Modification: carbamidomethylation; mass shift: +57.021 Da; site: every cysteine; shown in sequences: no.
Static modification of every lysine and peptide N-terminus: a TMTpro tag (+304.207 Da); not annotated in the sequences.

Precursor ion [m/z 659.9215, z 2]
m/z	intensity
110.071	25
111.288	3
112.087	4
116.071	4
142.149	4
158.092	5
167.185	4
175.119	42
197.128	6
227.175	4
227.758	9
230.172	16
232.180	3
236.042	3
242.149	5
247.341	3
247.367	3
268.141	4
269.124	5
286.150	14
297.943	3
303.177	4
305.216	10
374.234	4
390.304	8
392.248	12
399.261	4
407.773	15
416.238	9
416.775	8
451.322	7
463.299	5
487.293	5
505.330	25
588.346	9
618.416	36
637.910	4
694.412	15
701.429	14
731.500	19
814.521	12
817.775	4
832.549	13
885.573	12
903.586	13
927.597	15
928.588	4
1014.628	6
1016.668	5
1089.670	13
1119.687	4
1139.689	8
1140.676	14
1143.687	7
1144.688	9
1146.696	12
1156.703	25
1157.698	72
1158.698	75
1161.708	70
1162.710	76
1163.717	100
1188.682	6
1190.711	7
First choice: SLILTALQR
Posterior probability: 0.99
Mass error: -1.5 ppm
Matched intensity: 28%
Cleavages seen: 8 of 8
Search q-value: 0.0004
Source protein: Importin-4 (IPO4, Q8TEX9)
Position in protein: 82-90
Protein's organism: Homo sapiens
Measured neutral mass: 1317.828 Da
Peak identities: 112.087 (imm R-NH3), 158.092 (y1-NH3+), 175.119 (y1+), 286.150 (y2-NH3+), 303.177 (y2+), 305.216 (cleaved tag), 392.248 (b1+), 399.261 (internal ILTA), 487.293 (y4+), 505.330 (b2+), 588.346 (y5+), 618.416 (b3+), 701.429 (y6+), 731.500 (b4+), 814.521 (y7+), 832.549 (b5+), 885.573 (b6-H2O+), 903.586 (b6+), 927.597 (y8+), 1016.668 (b7+)

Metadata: Taxon: Homo sapiens. Recorded for this sample: material: cells. The proteins underwent trypsin digestion. Which fragmentation method? HCD.